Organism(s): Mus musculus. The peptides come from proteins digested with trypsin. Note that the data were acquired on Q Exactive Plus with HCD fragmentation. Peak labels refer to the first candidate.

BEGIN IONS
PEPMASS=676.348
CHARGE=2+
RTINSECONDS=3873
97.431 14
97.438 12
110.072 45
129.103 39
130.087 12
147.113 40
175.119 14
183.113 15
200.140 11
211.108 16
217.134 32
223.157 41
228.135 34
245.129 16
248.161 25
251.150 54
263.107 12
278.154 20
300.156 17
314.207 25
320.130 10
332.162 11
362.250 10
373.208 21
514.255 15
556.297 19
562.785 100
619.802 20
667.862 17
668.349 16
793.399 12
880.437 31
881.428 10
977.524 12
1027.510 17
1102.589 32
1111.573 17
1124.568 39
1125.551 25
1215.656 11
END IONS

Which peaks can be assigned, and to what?
129.103 y1-18; 130.087 y1-17; 147.113 y1; 200.140 a2; 211.108 b2-17; 228.135 b2; 332.162 int PFS; 514.255 y9^2; 562.785 y10^2; 619.802 y11^2; 793.399 y7; 880.437 y8; 1027.510 y9; 1124.568 y10

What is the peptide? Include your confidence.
INPFSSSTNKEK (prob. 99%)

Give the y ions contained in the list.
y1, y7, y8, y9, y10 and y11.

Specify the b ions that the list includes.
b2.

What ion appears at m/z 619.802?
The ion at m/z 619.802 is y11^2, corresponding to the last 11 residues (NPFSSSTNKEK), charge 2+.

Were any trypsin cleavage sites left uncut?
1, on the C-terminal side of K10.